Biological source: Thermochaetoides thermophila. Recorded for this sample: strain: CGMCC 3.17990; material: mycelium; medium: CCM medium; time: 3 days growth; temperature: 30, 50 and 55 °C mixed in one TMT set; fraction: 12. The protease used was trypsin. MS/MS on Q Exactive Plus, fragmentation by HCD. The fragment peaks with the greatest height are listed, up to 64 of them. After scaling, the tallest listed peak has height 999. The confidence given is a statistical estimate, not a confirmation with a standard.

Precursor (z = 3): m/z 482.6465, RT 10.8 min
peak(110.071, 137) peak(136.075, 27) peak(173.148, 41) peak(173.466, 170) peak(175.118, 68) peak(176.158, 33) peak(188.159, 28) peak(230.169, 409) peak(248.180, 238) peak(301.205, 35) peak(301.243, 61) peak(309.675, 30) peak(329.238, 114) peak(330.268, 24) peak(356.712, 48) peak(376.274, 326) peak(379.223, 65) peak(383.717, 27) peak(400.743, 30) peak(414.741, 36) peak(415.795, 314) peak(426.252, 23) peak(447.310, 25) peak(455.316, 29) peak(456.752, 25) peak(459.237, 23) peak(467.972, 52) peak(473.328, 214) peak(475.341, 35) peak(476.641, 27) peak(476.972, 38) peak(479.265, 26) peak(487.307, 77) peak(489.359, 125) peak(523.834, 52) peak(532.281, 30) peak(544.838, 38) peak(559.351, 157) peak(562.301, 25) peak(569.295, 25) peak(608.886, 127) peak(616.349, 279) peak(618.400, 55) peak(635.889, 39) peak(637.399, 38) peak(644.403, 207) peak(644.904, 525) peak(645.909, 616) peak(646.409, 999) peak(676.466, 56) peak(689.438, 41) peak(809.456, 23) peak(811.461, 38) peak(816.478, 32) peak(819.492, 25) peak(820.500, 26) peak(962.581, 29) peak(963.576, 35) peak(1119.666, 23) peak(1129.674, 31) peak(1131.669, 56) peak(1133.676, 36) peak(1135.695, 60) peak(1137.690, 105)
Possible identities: {"(+229.16)-VATDK(+229.16)PK(+229.16)": "95%"}
PTMs: a TMT 6/10/11-plex tag on the N-terminus, a TMT 6/10/11-plex tag on K5 and a TMT 6/10/11-plex tag on K7 | Monoisotopic mass: 1444.9222 Da | Error: -3.1 ppm | Matched intensity: 31% | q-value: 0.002 | Source protein: UDP-galactopyranose mutase-like protein (CTHT_0002740, G0RZF1) | Taxon: Chaetomium thermophilum | Observed mass: 1444.918 Da | Order not shown by the fragments: T3-D4
Fragment assignments: intact tag at 230.17; a1 at 301.24; b1 at 329.24; y1 at 376.27; y3^2 at 415.80; y2-H2O at 455.32; y2 at 473.33; prec-H2O^3 at 476.64; prec-NH3^3 at 476.97; b5^2 at 487.31; y5^2 at 523.83; y6^2 at 559.35; b4 at 616.35